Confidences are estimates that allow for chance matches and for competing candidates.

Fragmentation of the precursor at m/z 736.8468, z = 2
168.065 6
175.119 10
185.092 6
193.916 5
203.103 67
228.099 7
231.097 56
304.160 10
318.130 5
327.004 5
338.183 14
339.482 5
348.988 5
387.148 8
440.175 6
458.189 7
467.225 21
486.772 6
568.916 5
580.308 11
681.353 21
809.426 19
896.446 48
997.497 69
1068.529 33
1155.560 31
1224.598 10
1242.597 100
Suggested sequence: TESSATSQTIYER - 99%
Mods: none; Chemical formula: C60H97N17O26; Intensity explained: 88%; Backbone bonds with an ion: 11 of 12; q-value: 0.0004; Protein match: Lamin-2 (A0A125S9M5); Residues: 29-41; Species: Hypsibius exemplaris; Order taken from the database: T1-E2
Identified fragments:
168.065 6 none
175.119 10 y1
185.092 6 none
193.916 5 none
203.103 67 a2
228.099 7 none
231.097 56 b2
304.160 10 y2
318.130 5 b3
327.004 5 none
338.183 14 none
339.482 5 none
348.988 5 none
387.148 8 b4-H2O
440.175 6 none
458.189 7 b5-H2O
467.225 21 y3
486.772 6 none
568.916 5 none
580.308 11 y4
681.353 21 y5
809.426 19 y6
896.446 48 y7
997.497 69 y8
1068.529 33 y9
1155.560 31 y10
1224.598 10 y11-H2O
1242.597 100 y11

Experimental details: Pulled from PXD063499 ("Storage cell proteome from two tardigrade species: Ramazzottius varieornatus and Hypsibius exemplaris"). The study's record names Ramazzottius varieornatus and Hypsibius exemplaris. Recorded for this sample: material: storage cells; treatment: starved 48 h. The peptides come from proteins digested with trypsin. The instrument in this experiment was Orbitrap Exploris 480; ions were fragmented by HCD.